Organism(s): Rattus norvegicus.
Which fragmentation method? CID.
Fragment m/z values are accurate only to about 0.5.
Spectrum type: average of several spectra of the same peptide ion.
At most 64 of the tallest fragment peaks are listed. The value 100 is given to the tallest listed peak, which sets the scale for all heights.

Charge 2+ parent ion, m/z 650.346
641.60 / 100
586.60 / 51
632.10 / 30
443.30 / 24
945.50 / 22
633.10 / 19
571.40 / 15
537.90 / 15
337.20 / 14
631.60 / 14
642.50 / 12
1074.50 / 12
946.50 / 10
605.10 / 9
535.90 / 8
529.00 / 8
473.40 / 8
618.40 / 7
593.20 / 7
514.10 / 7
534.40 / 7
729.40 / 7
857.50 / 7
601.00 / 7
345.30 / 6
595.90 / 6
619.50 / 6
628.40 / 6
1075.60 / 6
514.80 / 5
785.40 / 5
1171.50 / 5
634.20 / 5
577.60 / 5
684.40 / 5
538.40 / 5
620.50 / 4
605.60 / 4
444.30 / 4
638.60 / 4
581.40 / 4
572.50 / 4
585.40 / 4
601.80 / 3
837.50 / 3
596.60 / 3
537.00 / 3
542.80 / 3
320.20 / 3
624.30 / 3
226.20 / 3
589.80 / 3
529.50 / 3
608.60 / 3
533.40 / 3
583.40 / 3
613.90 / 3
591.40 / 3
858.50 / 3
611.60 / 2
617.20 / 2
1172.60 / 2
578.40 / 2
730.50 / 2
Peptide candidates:
1. KPEC(cam)TIKPNGR (confidence 0.99)
Chemical formula: C54H94N18O17S
Theoretical neutral mass: 1298.6765 Da
Explained intensity: 54%
Order not shown by the fragments: P8-R11
What each peak is: 226.20 b2 | 337.20 b3-H2O | 443.30 y4 | 444.30 y4 13C | 537.90 y9++ | 571.40 y5 | 572.50 y5 13C | 586.60 y10++ | 641.60 p-H2O++ | 684.40 y6 | 729.40 b6 | 730.50 b6 13C | 785.40 y7 | 857.50 b7 | 858.50 b7 13C | 945.50 y8 | 946.50 y8 13C | 1074.50 y9 | 1075.60 y9 13C